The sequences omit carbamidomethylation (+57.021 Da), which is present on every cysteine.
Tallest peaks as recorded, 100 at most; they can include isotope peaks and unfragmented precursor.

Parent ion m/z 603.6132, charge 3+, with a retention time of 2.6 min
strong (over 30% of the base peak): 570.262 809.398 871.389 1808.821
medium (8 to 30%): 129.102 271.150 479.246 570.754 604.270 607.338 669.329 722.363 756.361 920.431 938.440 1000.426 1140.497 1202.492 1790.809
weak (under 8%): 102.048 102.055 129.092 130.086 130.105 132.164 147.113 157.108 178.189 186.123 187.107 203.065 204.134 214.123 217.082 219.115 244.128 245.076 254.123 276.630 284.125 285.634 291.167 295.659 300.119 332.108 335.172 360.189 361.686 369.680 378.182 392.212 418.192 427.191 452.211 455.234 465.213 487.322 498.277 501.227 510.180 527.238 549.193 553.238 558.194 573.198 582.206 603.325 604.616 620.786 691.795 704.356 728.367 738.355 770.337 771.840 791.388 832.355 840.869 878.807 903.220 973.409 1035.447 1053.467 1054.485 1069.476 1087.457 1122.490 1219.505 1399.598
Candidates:
1. RNPSDVSDESDKSTSGK, 99%
Calculated mass: 1807.8184 Da; Share of listed intensity explained: 84%; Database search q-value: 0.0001; Residues the ladder does not order: R1-N2, P3-S4
Fragment assignments: 147.113 is y1 | 204.134 is y2 | 291.167 is y3 | 392.212 is y4 | 479.246 is y5 | 607.338 is y6 | 722.363 is y7 | 361.686 is y7++ | 809.398 is y8 | 938.440 is y9 | 1053.467 is y10 | 527.238 is y10++ | 1140.497 is y11 | 570.754 is y11++ | 271.150 is b2 | 455.234 is b4 | 570.262 is b5 | 285.634 is b5++ | 669.329 is b6 | 335.172 is b6++ | 756.361 is b7 | 871.389 is b8 | 1000.426 is b9 | 1087.457 is b10 | 1202.492 is b11 | 129.102 is y1-H2O | 130.086 is y1-NH3 | 186.123 is y2-H2O | 187.107 is y2-NH3 | 295.659 is y6-NH3++ | 704.356 is y7-H2O | 791.388 is y8-H2O | 920.431 is y9-H2O | 1035.447 is y10-H2O | 1122.490 is y11-H2O | 254.123 is b2-NH3 | 219.115 is b4-H2O++ | 553.238 is b5-NH3 | 276.630 is b5-H2O++ | 738.355 is b7-H2O | 369.680 is b7-H2O++ | 427.191 is b8-H2O++ | 1399.598 is b13-H2O | 728.367 is a7 | 1808.821 is prec | 203.065 is internal SD | 217.082 is internal ES | 244.128 is internal DK | 245.076 is internal DE | 300.119 is internal PSD | 332.108 is internal SDE | 418.192 is internal SDKS | 102.055 is imm(E) | 130.105 is y1-H2O iso1

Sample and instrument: Protease: trypsin. Recorded on Orbitrap Fusion Lumos.